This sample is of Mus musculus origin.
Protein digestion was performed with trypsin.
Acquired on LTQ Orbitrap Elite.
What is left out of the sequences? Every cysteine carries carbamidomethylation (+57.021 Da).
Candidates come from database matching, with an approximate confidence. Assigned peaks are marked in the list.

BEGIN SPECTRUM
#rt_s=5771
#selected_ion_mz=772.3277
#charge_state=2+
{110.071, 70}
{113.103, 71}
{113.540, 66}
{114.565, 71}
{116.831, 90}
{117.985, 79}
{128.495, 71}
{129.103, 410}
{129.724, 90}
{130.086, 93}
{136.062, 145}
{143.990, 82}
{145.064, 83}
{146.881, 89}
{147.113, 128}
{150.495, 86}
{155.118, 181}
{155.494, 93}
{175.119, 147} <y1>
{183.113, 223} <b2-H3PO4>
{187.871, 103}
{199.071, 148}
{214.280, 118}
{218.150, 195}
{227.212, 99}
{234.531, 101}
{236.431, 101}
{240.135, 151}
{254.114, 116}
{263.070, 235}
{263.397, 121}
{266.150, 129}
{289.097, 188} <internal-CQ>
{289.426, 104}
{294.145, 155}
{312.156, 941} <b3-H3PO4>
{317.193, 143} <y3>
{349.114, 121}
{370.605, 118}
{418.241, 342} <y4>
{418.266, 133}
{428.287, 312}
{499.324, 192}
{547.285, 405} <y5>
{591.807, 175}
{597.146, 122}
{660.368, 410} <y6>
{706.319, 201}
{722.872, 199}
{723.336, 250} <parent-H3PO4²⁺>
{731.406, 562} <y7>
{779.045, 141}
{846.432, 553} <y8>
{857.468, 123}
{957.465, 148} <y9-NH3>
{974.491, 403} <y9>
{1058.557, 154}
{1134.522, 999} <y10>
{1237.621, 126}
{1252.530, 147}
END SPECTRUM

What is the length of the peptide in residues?
Length: 13 residues.

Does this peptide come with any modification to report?
Affirmative: phosphorylation on S1.

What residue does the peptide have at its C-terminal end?
Arginine, symbol R.

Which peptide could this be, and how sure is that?
1) S[Phospho]LECQDALETAAR (confidence 99%)

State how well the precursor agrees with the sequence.
Expected m/z 772.3265; deviation +1.5 ppm.